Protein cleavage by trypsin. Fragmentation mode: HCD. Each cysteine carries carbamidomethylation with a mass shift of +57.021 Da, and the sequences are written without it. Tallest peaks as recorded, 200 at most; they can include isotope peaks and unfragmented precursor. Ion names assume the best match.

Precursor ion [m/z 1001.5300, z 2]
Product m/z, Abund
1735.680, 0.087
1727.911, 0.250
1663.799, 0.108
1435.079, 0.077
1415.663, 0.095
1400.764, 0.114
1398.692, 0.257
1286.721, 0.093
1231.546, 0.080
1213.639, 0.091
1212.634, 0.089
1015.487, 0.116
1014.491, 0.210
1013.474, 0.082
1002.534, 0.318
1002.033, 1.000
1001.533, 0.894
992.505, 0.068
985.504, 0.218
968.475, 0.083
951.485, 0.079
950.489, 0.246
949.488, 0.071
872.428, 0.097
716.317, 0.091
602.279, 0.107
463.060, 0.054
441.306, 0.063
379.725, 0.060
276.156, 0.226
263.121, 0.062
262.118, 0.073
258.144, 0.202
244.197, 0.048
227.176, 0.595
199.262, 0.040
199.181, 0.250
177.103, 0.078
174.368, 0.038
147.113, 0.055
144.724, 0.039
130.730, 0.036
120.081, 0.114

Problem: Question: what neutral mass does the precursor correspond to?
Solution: A neutral mass of 2001.045 Da follows from (m/z − 1.00728) × 2.

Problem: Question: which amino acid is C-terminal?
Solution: It is lysine (K).

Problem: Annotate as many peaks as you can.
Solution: p 2+ 13C at 1002.033, p 2+ at 1001.533, b2 at 227.176, p 2+ 13C2 at 1002.534, y12 at 1398.692, a2 at 199.181, y2 at 276.156, y8 at 985.504, y2-H2O at 258.144, y5 at 602.279, y7 at 872.428, y6 at 716.317, y10 13C at 1213.639, y10 at 1212.634, y8-NH3 at 968.475, b4 at 441.306, y1 at 147.113

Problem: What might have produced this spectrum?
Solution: LLLTYADNILRNPNDEK - fairly high, 90%

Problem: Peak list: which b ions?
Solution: b2 and b4.

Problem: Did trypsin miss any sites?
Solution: The enzyme failed to cut after R11, giving a count of 1.